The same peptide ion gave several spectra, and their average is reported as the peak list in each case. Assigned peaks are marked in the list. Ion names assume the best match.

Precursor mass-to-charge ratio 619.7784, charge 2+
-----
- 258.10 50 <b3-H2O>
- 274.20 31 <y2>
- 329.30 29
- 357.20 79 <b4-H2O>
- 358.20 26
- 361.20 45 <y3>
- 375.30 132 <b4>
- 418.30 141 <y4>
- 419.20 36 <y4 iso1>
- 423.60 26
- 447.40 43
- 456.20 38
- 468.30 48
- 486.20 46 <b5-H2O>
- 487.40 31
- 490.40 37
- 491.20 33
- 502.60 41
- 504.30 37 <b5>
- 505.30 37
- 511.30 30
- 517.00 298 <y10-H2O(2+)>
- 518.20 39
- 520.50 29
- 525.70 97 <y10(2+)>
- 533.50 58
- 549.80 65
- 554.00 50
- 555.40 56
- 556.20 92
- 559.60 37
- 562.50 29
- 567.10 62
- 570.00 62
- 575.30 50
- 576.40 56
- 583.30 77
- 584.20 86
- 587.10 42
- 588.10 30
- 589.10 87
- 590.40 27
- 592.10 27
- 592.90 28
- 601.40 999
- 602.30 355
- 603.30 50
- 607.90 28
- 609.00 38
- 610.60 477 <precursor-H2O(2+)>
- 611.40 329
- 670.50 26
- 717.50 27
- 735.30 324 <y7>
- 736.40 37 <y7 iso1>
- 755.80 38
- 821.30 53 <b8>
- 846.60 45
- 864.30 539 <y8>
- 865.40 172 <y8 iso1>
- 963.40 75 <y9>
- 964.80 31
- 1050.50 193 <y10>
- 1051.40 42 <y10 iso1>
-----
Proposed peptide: STSVEDSDGSVR
How sure: very high
Theoretical neutral mass: 1237.5422 Da
Explained intensity: 46%
Source protein: SAGA complex/transcription factor TFIID complex subunit Taf5 (taf5, O13282)
Position in protein: 363-374
Taxon: Schizosaccharomyces pombe

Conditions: This sample is of Schizosaccharomyces pombe origin. Fragmented by CID. MS2 resolution: low (0.5 m/z tolerance).